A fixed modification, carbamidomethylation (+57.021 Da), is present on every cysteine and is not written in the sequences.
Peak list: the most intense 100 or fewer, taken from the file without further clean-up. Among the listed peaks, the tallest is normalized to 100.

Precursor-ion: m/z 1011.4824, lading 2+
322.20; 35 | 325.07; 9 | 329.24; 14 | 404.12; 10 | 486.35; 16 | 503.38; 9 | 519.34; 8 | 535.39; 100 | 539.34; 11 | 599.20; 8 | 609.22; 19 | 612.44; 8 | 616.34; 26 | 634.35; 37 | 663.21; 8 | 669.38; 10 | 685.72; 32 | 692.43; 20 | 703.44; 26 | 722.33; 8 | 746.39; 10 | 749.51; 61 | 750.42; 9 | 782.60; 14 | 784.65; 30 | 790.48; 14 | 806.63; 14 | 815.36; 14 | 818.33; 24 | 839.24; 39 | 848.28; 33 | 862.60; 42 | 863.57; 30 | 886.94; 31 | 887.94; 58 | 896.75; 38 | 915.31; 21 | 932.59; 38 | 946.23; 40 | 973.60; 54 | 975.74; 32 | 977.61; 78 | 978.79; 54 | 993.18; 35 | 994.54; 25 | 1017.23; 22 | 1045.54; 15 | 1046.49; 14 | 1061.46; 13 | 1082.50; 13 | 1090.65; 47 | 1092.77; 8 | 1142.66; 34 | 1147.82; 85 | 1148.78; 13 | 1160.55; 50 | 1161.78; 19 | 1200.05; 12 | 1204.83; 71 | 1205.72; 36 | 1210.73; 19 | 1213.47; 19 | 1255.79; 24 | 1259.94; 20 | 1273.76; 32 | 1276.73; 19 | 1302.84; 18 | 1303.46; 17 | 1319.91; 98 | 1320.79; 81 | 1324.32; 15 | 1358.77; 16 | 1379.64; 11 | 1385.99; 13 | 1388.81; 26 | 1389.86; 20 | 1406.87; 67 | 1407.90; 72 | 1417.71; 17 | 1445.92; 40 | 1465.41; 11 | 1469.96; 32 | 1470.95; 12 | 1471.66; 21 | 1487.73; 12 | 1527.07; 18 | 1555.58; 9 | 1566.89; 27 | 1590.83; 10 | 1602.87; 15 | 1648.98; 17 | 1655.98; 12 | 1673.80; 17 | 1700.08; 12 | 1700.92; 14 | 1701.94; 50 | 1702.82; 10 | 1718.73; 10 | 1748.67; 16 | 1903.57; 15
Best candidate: IVDQCSN[Deamidated]GGLDLDVNVFR
Est. probability: 0.98
Modifications: deamidation on N7
Calculated mass: 2020.9524 Da
Share of listed intensity explained: 53%
Backbone bonds with an ion: 13 of 17
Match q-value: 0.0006
Order not shown by the fragments: I1-D3, N15-V16, F17-R18
Fragment matches:
322.20  y2
535.39  y4
634.35  y5
749.51  y6
862.60  y7
977.61  y8
1090.65  y9
1147.82  y10
1204.83  y11
1319.91  y12
1406.87  y13
1566.89  y14
848.28  y15^2
616.34  b5
703.44  b6
818.33  b7
932.59  b9
1045.54  b10
1160.55  b11
1273.76  b12
1487.73  b14
1700.92  b16
599.20  b5-NH3
1142.66  b11-H2O
1255.79  b12-H2O
790.48  a7
1388.81  b13 or y13-H2O
750.42  y6 M+1
863.57  y7 M+1
978.79  y8 M+1
1148.78  y10 M+1
1205.72  y11 M+1
1320.79  y12 M+1
1407.90  y13 M+1

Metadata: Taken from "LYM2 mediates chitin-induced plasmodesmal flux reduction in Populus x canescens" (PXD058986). The sample originates from Populus tremula x Populus alba. Recorded for this sample: strain: INRA 717-1B4; material: leaf; extract: chitin bead affinity pull-down, SDS-PAGE gel slice in-gel tryptic digest. Proteins were digested with trypsin. Recorded on LTQ Orbitrap Velos. Fragment tolerance: 0.5 m/z.